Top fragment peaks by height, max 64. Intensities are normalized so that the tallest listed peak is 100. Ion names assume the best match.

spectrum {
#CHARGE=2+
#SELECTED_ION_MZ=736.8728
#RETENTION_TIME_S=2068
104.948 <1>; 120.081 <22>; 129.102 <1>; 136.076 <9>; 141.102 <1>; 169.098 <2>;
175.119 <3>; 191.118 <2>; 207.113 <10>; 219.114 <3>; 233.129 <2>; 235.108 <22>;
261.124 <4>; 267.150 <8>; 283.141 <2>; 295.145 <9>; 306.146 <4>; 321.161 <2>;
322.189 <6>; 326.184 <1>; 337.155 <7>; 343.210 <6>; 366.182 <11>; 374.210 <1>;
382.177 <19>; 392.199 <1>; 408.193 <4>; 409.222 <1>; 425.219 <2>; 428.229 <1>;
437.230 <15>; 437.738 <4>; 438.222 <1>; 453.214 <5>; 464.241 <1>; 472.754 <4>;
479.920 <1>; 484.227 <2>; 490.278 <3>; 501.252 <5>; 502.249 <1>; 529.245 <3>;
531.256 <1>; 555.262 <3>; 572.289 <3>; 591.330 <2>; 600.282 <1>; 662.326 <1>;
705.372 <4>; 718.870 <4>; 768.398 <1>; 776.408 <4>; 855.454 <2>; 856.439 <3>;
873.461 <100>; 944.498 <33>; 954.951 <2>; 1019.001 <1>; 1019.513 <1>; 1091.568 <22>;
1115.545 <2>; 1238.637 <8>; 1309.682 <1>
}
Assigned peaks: 591.330 [y5] | 705.372 [y6 +N] | 776.408 [y7 +A] | 873.461 [y8 +P] | 437.230 [y8 2+] | 944.498 [y9 +A] | 472.754 [y9 2+] | 1091.568 [y10 +F] | 1238.637 [y11 +F] | 1309.682 [y12 +A] | 235.108 [b2 +YA] | 382.177 [b3 +F] | 529.245 [b4 +F] | 600.282 [b5 +A] | 129.102 [y1-H2O] | 855.454 [y8-H2O] | 856.439 [y8-NH3] | 428.229 [y8-H2O 2+] | 464.241 [y9-NH3 2+] | 207.113 [a2] | 169.098 [AP internal] | 219.114 [AF internal] | 283.141 [PAN internal] | 120.081 [imm F] | 136.076 [imm Y]
Hits:
1. YAFFAPANT(fo)FPAK | 0.55

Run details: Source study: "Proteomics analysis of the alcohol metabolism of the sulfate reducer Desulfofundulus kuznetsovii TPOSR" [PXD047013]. Species: Desulfofundulus sp. TPOSR. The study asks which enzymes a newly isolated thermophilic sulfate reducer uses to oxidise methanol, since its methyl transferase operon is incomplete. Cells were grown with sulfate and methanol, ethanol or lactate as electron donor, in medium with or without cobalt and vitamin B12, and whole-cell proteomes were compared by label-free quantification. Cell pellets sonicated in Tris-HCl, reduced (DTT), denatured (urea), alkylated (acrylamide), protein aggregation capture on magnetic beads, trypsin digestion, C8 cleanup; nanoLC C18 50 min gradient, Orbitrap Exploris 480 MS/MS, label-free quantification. Recorded for this sample: strain: TPOSR (DSM 110707); genome: GCF_011393055.1; material: cells; treatment: lactate (20 mM) as electron donor; time: mid-exponential phase. The digesting enzyme was trypsin. Data were collected with HCD fragmentation on Orbitrap Exploris 480.